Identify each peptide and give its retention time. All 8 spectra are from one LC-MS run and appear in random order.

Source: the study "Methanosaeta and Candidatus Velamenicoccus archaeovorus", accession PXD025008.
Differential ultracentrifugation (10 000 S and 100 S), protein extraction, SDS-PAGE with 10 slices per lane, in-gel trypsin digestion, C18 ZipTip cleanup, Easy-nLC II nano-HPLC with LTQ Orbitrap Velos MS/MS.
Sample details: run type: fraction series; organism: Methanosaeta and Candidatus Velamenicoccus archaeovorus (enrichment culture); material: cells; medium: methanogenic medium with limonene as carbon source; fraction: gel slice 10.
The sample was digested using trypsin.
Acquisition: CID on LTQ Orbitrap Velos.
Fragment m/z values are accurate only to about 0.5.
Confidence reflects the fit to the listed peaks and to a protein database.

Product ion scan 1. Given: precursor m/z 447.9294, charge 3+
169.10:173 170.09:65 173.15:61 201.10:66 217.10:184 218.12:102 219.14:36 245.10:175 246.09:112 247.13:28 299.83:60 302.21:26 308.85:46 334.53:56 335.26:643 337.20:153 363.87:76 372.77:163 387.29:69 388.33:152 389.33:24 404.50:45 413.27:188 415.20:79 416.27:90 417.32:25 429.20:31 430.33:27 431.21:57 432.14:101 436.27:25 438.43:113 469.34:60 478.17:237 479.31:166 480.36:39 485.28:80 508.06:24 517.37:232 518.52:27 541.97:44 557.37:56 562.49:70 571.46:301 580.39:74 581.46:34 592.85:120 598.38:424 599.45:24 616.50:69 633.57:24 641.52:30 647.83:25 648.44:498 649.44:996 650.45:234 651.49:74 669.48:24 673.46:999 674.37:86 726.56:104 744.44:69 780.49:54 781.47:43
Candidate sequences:
#1 TVAVNLAGVEGALK	0.99
Peaks accounted for: y7 673.46; b7++ 335.26; b6 or b13++ 598.38; y12++ 571.46; y5 517.37; b9++ 413.27; y8++ 372.77; y7++ 337.20; y4 388.33; b8 726.56; y7 isotope 674.37; b5 485.28; b6-H2O 580.39; y6 616.50; y8 744.44; b2 201.10; a2 173.15; y5 isotope 518.52; y4 isotope 389.33; b7 669.48
Recorded at 52.7 min

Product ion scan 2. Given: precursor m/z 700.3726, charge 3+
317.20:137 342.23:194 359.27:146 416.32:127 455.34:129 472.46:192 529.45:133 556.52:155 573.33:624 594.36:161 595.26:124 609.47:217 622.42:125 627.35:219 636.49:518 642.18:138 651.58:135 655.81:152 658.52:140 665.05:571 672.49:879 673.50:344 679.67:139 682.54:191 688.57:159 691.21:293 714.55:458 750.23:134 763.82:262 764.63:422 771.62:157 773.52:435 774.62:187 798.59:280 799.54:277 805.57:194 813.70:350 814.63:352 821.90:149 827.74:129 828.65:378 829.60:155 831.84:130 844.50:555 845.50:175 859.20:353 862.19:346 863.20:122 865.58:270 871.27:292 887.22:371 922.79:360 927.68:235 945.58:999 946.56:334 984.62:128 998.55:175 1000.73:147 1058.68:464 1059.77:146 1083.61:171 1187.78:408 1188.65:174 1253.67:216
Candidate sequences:
#1 VGVAFGSHGWSGEGVVTLIAR	0.99
Peaks accounted for: y6 672.49; y5 573.33; b14++ 665.05; b13++ 636.49; b15++ 714.55; y8 828.65; y17++ 887.22; y18++ 922.79; b17++ 814.63; y16++ 813.70; b18-H2O++ 862.19; y6 isotope 673.50; b18++ 871.27; b16++ 763.82; b19++ 927.68; b13-H2O++ 627.35; y3-NH3 342.23; y4 472.46; b10 998.55; y7 771.62; y8 isotope 829.60; b14-H2O++ 655.81; y20++ 1000.73; y3 359.27; y4-NH3 455.34
Recorded at 62.8 min

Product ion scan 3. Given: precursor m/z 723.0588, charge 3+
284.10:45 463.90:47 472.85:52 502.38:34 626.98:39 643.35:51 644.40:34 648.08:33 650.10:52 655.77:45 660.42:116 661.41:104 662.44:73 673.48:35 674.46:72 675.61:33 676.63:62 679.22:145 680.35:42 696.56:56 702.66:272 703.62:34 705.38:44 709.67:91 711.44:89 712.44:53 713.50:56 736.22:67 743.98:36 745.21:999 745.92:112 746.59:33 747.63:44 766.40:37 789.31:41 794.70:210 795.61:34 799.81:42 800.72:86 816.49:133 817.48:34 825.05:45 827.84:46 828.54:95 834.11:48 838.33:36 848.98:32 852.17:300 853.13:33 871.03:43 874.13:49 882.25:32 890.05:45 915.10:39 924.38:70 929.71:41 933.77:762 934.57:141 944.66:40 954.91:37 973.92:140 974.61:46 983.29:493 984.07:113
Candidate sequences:
#1 TTVYDVPPHDLIAATALELK	0.99
Peaks accounted for: y14++ or y7 745.21; y17++ 933.77; y18++ 983.29; y16++ 852.17; y15++ 794.70; b6 679.22; y8 816.49; y6 674.46; y13++ 696.56; b17++ 890.05; b6 isotope 680.35; y9 929.71; y4 502.38; y8 isotope 817.48; y6 isotope 675.61; y12++ 648.08
Recorded at 66.6 min

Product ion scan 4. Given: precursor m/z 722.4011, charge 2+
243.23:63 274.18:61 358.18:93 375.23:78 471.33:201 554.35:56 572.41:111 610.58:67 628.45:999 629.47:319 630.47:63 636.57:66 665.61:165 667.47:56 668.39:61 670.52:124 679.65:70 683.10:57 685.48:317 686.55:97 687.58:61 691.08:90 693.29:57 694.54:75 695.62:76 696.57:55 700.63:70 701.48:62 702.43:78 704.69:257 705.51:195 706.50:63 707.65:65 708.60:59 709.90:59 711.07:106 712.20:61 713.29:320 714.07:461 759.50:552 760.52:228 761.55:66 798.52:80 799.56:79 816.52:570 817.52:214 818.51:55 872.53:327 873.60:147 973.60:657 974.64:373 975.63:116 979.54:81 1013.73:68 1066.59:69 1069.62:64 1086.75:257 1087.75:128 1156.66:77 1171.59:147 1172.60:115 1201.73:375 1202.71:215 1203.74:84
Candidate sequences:
#1 NKDITLMPGVSIR	0.99
Peaks accounted for: y6 628.45; y9 973.60; b7 816.52; y7 759.50; y11 1201.73; y9 isotope 974.64; y8 872.53; prec-H2O++ 713.29; y6 isotope 629.47; b6 685.48; y10 1086.75; y7 isotope 760.52; y11 isotope 1202.71; b7 isotope 817.52; b4 471.33; y12++ 665.61; y8 isotope 873.60; y10 isotope 1087.75; b5 572.41; b6 isotope 686.55; b3 358.18; b7-H2O 798.52; y3 375.23; b11 1156.66; b10 1069.62; b2 243.23; b6-NH3 668.39; b6-H2O 667.47; b5-H2O 554.35
Recorded at 45.7 min

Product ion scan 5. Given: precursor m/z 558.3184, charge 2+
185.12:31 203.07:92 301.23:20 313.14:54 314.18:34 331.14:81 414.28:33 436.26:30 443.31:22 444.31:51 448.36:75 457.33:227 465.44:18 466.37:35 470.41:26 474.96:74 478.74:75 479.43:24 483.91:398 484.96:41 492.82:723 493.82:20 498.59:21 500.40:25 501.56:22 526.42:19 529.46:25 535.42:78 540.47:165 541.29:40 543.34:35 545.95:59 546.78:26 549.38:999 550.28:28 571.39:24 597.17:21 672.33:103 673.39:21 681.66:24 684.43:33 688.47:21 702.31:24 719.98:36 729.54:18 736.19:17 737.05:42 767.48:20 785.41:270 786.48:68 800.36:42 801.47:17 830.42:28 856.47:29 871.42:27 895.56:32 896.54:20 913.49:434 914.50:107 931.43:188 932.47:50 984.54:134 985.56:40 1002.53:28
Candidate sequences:
#1 IATKEEIQAI	0.99
Peaks accounted for: prec-H2O++ 549.38; b9++ or y9-H2O++ 492.82; b8 913.49; b9-H2O++ 483.91; b7 785.41; b8++ or y8-H2O++ 457.33; y8 931.43; b9 984.54; b6 672.33; y2 203.07; y3 331.14; b7 isotope 786.48; y3-H2O 313.14; y4 444.31; y8 isotope 932.47; b5 543.34; y6-H2O 684.43; b4 414.28; b8-H2O 895.56; y7 830.42; y9 1002.53; y6 702.31; b6 isotope 673.39; b7-H2O 767.48
Recorded at 32.0 min

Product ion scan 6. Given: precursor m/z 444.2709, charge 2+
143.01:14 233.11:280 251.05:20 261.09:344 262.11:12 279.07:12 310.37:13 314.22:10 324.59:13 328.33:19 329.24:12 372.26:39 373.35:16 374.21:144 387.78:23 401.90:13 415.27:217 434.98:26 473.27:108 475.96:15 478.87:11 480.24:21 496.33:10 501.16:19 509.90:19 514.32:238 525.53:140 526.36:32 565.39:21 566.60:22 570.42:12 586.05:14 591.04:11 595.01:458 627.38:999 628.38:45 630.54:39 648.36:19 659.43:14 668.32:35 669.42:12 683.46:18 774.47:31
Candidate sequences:
#1 LFIVPGNK	0.99
Peaks accounted for: y6 627.38; y2 or b2 261.09; a2 233.11; y5 514.32; y4 415.27; b3 374.21; b4 473.27; y6 isotope 628.38; y7 774.47; y7++ 387.78
Recorded at 38.5 min

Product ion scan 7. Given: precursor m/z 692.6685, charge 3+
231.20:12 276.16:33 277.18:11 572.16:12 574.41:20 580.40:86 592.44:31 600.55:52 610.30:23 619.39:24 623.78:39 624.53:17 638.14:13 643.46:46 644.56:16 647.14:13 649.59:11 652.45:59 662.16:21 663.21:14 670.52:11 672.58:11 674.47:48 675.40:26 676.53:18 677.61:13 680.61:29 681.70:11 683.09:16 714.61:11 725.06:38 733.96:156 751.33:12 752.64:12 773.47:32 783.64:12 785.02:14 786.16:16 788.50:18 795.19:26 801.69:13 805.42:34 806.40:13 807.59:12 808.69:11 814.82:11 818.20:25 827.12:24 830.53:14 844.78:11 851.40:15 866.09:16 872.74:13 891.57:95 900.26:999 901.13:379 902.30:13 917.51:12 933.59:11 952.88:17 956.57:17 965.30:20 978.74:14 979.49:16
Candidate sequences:
#1 IYFSVYGSPEQWEETLK	0.99
Peaks accounted for: y15++ or b15-H2O++ 900.26; y12++ 733.96; y15-H2O++ 891.57; y9++ 580.40; y11++ 652.45; y11-H2O++ 643.46; y10++ 623.78; y12-H2O++ 725.06; y6 805.42; b6 773.47; b5-H2O 592.44; y14++ 827.12; y5 619.39; b5 610.30; y6 isotope 806.40
Recorded at 71.8 min

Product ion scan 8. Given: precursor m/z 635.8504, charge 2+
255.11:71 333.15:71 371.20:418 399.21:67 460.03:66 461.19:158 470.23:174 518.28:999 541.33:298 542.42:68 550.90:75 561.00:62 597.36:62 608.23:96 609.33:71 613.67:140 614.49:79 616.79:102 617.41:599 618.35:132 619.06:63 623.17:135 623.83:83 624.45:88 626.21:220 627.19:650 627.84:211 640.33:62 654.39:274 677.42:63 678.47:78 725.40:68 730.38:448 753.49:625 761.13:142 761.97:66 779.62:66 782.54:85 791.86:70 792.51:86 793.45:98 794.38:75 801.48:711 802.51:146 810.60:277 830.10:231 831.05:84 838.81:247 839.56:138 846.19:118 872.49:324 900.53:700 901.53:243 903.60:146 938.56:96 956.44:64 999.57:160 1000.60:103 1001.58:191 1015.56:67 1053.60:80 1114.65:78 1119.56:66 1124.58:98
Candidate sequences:
#1 LGVEAALVGQDAK	0.99
Peaks accounted for: y5 518.28; y8 801.48; prec-H2O++ 627.19; b8 753.49; y6 617.41; y7 730.38; a4 371.20; y9 872.49; b6 541.33; b9 810.60; b7 654.39; y10 1001.58; b5 470.23; y4 461.19; y8 isotope 802.51; y6 isotope 618.35; b12 1124.58; b10 938.56; b9-H2O 792.51; a9 782.54; b11 1053.60; y11++ 550.90; y3 333.15; a8 725.40; b6 isotope 542.42; b4 399.21
Recorded at 41.1 min